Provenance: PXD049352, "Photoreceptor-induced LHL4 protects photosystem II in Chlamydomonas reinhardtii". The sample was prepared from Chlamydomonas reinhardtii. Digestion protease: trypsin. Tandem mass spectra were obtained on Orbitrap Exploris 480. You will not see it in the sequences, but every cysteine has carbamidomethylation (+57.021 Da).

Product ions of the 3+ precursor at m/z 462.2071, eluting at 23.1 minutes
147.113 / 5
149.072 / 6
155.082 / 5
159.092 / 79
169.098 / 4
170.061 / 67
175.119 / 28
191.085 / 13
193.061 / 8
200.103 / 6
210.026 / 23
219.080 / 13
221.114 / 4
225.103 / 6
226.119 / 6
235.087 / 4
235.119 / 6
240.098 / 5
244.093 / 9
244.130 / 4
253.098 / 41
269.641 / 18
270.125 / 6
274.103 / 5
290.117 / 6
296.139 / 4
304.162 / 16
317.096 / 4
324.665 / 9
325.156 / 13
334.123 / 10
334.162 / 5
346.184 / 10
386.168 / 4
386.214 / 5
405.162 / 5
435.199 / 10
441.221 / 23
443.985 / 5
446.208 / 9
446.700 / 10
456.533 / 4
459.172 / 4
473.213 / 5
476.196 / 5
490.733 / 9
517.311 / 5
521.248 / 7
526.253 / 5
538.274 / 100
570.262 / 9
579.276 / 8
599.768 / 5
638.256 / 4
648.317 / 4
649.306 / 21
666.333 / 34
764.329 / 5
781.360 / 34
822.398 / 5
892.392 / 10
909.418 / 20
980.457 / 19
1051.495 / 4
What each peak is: 175.119 is y1 +R, 304.162 is y2 +E, 441.221 is y3 +H, 221.114 is y3++, 538.274 is y4 +P, 269.641 is y4++, 666.333 is y5 +Q, 781.360 is y6 +D, 909.418 is y7 +Q, 980.457 is y8 +A, 490.733 is y8++, 1051.495 is y9 +A, 526.253 is y9++, 599.768 is y10++ +M(+15.99), 334.123 is b2 +WM(+15.99), 405.162 is b3 +A, 476.196 is b4 +A, 521.248 is y4-NH3, 648.317 is y5-H2O, 649.306 is y5-NH3, 324.665 is y5-H2O++, 325.156 is y5-NH3++, 764.329 is y6-NH3, 892.392 is y7-NH3, 446.208 is y7-H2O++, 446.700 is y7-NH3++, 270.125 is b2-CH4SO, 456.533 is p-NH3+++, 191.085 is int. M(+15.99)A-CO, 200.103 is int. AQ, 219.080 is int. M(+15.99)A, 226.119 is int. QP, 235.119 is int. PH, 244.093 is int. QD, 290.117 is int. M(+15.99)AA, 386.168 is int. AAQD, 159.092 is immonium W
Leading candidate: WM(+15.99)AAQDQPHER
Est. probability: 0.99
Calculated mass: 1383.5990 Da
Error: +0.4 ppm
Share of listed intensity explained: 69%
Backbone bonds with an ion: 10 of 10
Protein: Photosystem II D2 protein (psbD, P06007)
Precursor neutral mass: 1383.599 Da
Residues the ladder does not order: none